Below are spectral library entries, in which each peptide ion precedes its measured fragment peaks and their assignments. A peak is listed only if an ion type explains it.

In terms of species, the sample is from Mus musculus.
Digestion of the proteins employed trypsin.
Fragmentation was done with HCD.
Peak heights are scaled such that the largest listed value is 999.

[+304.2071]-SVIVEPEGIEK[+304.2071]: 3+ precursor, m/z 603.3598
m/z 143.118, intensità 150 [int(GI-CO)]
m/z 171.113, intensità 43 [int(GI)]
m/z 187.071, intensità 59 [int(EG)]
m/z 199.108, intensità 316 [int(EP-CO)]
m/z 209.092, intensità 67 [int(EP-H2O)]
m/z 227.103, intensità 372 [int(EP)]
m/z 229.118, intensità 67 [int(VE)]
m/z 281.680, intensità 76 [y2-H2O²⁺]
m/z 284.124, intensità 424 [int(PEG)]
m/z 305.214, intensità 96 [cleaved tag]
m/z 392.247, intensità 154 [b1]
m/z 397.208, intensità 69 [int(PEGI)]
m/z 451.321, intensità 583 [y1]
m/z 463.321, intensità 70 [a2]
m/z 473.307, intensità 41 [b2-H2O]
m/z 479.781, intensità 57 [y6-H2O²⁺]
m/z 488.786, intensità 248 [y6²⁺]
m/z 491.316, intensità 510 [b2]
m/z 562.353, intensità 148 [y2-H2O]
m/z 576.405, intensità 90 [a3]
m/z 580.364, intensità 968 [y2]
m/z 675.474, intensità 60 [a4]
m/z 693.450, intensità 128 [y3]
m/z 703.469, intensità 690 [b4]
m/z 750.470, intensità 442 [y4]
m/z 804.516, intensità 80 [a5]
m/z 832.511, intensità 999 [b5]
m/z 861.499, intensità 54 [y5-H2O]
m/z 879.512, intensità 104 [y5]
m/z 976.566, intensità 211 [y6]
m/z 1058.605, intensità 37 [b7]
m/z 1115.629, intensità 95 [b8]
Probability: 99%

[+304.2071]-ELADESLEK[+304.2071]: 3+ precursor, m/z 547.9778
m/z 173.128, intensità 199 [int(SL-CO)]
m/z 187.071, intensità 82 [int(AD)]
m/z 199.071, intensità 89 [int(ES-H2O)]
m/z 201.123, intensità 63 [int(SL)]
m/z 215.139, intensità 64 [int(LE-CO)]
m/z 217.082, intensità 56 [int(ES)]
m/z 226.164, intensità 24 [y1²⁺]
m/z 243.134, intensità 42 [int(LE)]
m/z 245.077, intensità 176 [int(DE)]
m/z 281.680, intensità 114 [y2-H2O²⁺]
m/z 300.156, intensità 30 [int(LAD)]
m/z 305.213, intensità 79 [cleaved tag]
m/z 314.098, intensità 176 [int(DES-H2O)]
m/z 316.114, intensità 18 [int(ADE)]
m/z 332.109, intensità 24 [int(DES)]
m/z 347.227, intensità 18 [y3²⁺]
m/z 406.264, intensità 26 [a1]
m/z 434.258, intensità 279 [b1]
m/z 451.322, intensità 719 [y1]
m/z 519.347, intensità 29 [a2]
m/z 562.355, intensità 185 [y2-H2O]
m/z 580.364, intensità 999 [y2]
m/z 590.387, intensità 34 [a3]
m/z 600.371, intensità 32 [b3-H2O]
m/z 618.380, intensità 577 [b3]
m/z 693.449, intensità 184 [y3]
m/z 715.394, intensità 23 [b4-H2O]
m/z 733.407, intensità 739 [b4]
m/z 762.470, intensità 21 [y4-H2O]
m/z 780.481, intensità 90 [y4]
m/z 834.455, intensità 70 [a5]
m/z 862.449, intensità 336 [b5]
m/z 921.488, intensità 54 [a6]
m/z 931.471, intensità 532 [b6-H2O]
m/z 949.482, intensità 324 [b6]
Probability: 99%